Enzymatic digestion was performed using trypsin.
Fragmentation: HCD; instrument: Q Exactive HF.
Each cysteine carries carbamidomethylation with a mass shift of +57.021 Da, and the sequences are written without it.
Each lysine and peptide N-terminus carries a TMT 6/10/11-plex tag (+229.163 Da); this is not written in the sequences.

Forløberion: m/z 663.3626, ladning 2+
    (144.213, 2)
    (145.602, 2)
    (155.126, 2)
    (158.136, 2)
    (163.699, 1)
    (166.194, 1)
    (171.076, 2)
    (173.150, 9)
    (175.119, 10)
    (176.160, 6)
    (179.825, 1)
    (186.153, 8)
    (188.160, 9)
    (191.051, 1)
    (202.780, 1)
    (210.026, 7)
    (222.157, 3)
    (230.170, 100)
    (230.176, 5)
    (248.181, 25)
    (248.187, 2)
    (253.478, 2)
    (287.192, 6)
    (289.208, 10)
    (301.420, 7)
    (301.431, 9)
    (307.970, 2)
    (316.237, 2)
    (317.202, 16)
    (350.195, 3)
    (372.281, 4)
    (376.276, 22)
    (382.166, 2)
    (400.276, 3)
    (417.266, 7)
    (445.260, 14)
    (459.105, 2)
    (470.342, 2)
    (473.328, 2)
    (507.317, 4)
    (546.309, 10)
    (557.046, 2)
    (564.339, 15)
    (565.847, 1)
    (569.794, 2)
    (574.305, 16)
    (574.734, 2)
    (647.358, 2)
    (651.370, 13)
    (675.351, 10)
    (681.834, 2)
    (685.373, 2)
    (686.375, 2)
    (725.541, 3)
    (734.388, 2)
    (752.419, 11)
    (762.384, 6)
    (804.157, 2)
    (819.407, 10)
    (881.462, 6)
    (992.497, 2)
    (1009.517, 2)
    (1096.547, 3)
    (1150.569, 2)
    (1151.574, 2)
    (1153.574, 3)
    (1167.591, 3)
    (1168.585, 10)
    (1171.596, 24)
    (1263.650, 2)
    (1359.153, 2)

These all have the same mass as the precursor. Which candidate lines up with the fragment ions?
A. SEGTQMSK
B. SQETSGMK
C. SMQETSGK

B, sequence SQETSGMK. Count of matched b and y ions: 3 for A, 13 for B and 3 for C.

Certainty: 99%
Marked peaks:
- y1, 376.276
- y2, 507.317
- y3, 564.339
- y4, 651.370
- y5, 752.419
- y6, 881.462
- y7, 1009.517
- b1, 317.202
- b2, 445.260
- b3, 574.305
- b4, 675.351
- b5, 762.384
- b6, 819.407
- y7-NH3, 992.497
- a1, 289.208
- a2, 417.266
- a3, 546.309
- a4, 647.358
- a5, 734.388
- intact tag, 230.170